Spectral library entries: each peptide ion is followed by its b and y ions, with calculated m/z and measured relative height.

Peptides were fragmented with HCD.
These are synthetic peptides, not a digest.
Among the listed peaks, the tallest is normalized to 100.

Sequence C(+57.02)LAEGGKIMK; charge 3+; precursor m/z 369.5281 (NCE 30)
147.113	60	y1
274.122	26	b2
278.153	34	y2
288.681	4	y5 2+
317.191	35	y6 2+
345.159	20	b3
381.713	17	y7 2+
391.237	26	y3
417.231	44	y8 2+
473.773	6	y9 2+
519.332	3	y4
576.354	10	y5
633.375	100	y6
716.340	3	b7
762.418	39	y7
833.455	26	y8

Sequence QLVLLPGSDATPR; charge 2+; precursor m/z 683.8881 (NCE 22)
175.119	3	y1
242.150	11	b2
341.218	14	b3
400.698	3	y8 2+
454.302	15	b4
567.386	28	b5
703.337	2	y7
800.390	100	y8
913.474	16	y9
1026.558	20	y10
1125.626	12	y11

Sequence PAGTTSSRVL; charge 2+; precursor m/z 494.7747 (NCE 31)
132.102	3	y1
169.097	35	b2
226.119	12	b3
327.166	7	b4
379.693	4	b8 2+
429.227	5	b9 2+
474.303	3	y4
561.336	13	y5
662.383	27	y6
763.431	14	y7
820.452	100	y8
891.489	85	y9

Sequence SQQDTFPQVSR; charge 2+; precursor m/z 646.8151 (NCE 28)
175.119	4	y1
216.098	49	b2
262.151	17	y2
293.669	4	y5 2+
344.156	9	b3
361.219	6	y3
459.183	7	b4
489.278	4	y4
539.270	9	y9 2+
560.231	5	b5
586.331	100	y5
707.299	5	b6
733.399	29	y6
834.447	29	y7
949.474	46	y8
1031.479	2	b9
1077.532	60	y9

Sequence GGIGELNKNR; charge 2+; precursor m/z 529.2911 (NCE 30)
175.119	14	y1
228.134	14	b3
285.156	7	b4
289.162	14	y2
387.217	7	y6 2+
415.728	86	y7 2+
472.270	43	y8 2+
531.300	36	y4
644.384	57	y5
773.426	29	y6
830.448	100	y7

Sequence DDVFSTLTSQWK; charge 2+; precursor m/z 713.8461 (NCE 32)
147.113	8	y1
231.061	58	b2
330.130	77	b3
333.192	27	y2
461.251	10	y3
477.198	11	b4
548.283	34	y4
549.285	8	y9 2+
564.230	4	b5
649.330	49	y5
762.414	30	y6
863.462	39	y7
950.494	100	y8
1097.563	78	y9
1196.631	3	y10